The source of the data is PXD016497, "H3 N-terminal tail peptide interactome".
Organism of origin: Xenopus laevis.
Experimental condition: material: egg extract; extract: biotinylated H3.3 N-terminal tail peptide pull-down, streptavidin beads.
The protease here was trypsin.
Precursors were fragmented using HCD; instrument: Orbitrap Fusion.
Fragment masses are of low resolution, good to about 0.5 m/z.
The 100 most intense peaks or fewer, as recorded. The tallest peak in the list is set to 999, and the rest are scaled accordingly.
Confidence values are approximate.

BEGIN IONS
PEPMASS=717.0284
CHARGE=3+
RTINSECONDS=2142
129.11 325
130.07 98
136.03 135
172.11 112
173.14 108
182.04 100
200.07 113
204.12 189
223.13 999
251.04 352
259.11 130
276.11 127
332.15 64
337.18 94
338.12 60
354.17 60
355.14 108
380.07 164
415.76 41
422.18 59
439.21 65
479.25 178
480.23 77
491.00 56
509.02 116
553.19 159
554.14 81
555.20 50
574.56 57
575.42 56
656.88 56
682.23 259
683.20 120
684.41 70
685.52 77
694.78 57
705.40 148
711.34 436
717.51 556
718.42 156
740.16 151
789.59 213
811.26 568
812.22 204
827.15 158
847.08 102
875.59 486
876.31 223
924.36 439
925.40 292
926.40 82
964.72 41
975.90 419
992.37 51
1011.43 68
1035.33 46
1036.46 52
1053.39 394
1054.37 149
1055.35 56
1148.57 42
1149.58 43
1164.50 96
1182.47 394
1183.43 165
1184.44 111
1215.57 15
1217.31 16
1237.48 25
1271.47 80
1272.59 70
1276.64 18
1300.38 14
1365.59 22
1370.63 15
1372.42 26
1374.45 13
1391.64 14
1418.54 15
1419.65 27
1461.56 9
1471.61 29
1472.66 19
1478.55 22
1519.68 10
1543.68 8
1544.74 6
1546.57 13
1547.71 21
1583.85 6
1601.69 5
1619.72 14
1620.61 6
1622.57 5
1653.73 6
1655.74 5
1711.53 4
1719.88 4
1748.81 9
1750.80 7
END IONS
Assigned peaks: y1-18 (129.11), a2 (172.11), b2-18 (182.04), b2 (200.07), y2 (204.12), y3 (332.15), y6^2 (354.17), y11^3 (422.18), b5-18 (439.21), y4 (479.25), y4 iso1 (480.23), prec-18^3 (711.34), y13^2 (740.16), y14^2 (789.59), b16-18^2 (827.15), y15^2 (847.08), y16^2 (875.59), y18^2 (975.90), y9 (992.37), y19^2 (1011.43), y10 (1148.57), y13 (1478.55)
Proposed peptide: QATVGDVNTDRPGMLDFKGK (0.99)
Modifications: none
Formula: C91H149N27O31S
Precursor error: +0.0 ppm
Share of listed intensity explained: 29%
Cleavages seen: 13 of 19
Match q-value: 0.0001